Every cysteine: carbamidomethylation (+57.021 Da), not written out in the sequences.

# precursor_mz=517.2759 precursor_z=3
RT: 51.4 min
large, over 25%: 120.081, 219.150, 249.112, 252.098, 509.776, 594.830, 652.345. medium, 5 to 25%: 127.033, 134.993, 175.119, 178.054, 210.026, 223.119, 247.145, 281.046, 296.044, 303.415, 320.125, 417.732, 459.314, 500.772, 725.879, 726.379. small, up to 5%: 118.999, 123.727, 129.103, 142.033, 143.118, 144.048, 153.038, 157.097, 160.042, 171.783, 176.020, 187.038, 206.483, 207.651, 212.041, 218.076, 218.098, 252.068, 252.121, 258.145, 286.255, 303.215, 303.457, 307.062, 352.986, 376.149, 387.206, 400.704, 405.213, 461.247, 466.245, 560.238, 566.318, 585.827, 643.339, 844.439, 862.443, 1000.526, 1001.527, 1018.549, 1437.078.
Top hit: VFDGIPSPYDKRR
Posterior probability: 0.99
Alternatives: none in contention
Mods: none
Intensity explained: 47%
Bond coverage: 9 of 12
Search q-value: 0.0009
From protein: Large ribosomal subunit protein uL13 (Dvir\GJ11043, B4M520)
Residues: 106-118
Order not fixed by the main ion series: P8-D10, K11-R12
Peak identities: immonium F = 120.081; y_1 = 175.119; a_2 = 219.150; b_2 = 247.145; int(FDG) = 320.125; int(PYD) = 376.149; y_6^2 = 417.732; y_3 = 459.314; y_7^2 = 461.247; y_8-H2O^2 = 500.772; y_8^2 = 509.776; int(PSPYD) = 560.238; y_9^2 = 566.318; y_10-H2O^2 = 585.827; y_10^2 = 594.830; y_11-H2O^2 = 643.339; y_11^2 = 652.345; y_12^2 = 725.879; y_12^2 13C = 726.379; y_8-H2O = 1000.526; y_8-NH3 = 1001.527; y_8 = 1018.549

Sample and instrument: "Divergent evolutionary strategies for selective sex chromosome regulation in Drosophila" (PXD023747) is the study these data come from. The specimen is from Drosophila virilis. Recorded for this sample: treatment: FLAG-only control pull-down; extract: anti-FLAG affinity purification, on-bead tryptic digest. The digestion used trypsin. Acquired on Q Exactive HF with HCD.